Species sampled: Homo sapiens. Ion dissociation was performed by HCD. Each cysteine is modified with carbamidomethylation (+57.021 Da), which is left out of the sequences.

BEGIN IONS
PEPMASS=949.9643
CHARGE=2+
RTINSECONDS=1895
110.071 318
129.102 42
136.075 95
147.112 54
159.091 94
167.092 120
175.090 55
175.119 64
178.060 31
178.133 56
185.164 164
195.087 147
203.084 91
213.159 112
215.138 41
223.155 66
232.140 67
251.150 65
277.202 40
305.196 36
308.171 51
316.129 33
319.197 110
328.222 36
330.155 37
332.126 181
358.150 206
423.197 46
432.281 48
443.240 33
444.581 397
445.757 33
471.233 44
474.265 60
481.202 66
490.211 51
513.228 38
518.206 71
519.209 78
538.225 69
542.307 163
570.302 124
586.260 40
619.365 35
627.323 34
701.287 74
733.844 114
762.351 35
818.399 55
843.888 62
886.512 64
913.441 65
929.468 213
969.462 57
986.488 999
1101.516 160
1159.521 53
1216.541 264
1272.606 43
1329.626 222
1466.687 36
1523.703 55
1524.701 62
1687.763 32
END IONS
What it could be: {"IVYGHLDDPASQEIERG": "confident"}
Calculated mass: 1897.9170 Da
Bonds covered: 10 of 16
Protein: Aconitate hydratase, mitochondrial (ACO2, Q99798)
Protein positions: 69-85
Species: Homo sapiens
Neutral mass: 1897.914 Da
Stretches of unproven order: I1-V2, P9-A10, S11-E13, I14-E15, R16-G17
Identified fragments: {"y9": 986.49, "imm. H": 110.07, "y11": 1216.54, "y12": 1329.63, "int. YGH": 358.15, "a2": 185.16, "a5": 542.31, "y10": 1101.52, "int. GH": 195.09, "b5": 570.30, "int. GH-CO": 167.09, "y13++": 733.84, "b2": 213.16, "imm. Y": 136.08, "y2": 232.14, "int. HL-CO": 223.16, "int. HLDD": 481.20, "int. HL": 251.15, "b8": 913.44, "y15++": 843.89, "y14 iso1": 1524.70, "y4": 474.27, "y9-NH3": 969.46, "y14": 1523.70, "y7": 818.40, "int. GHL": 308.17, "int. GHLD": 423.20, "int. YGHL": 471.23, "int. PASQE": 513.23, "y13": 1466.69, "y14++": 762.35}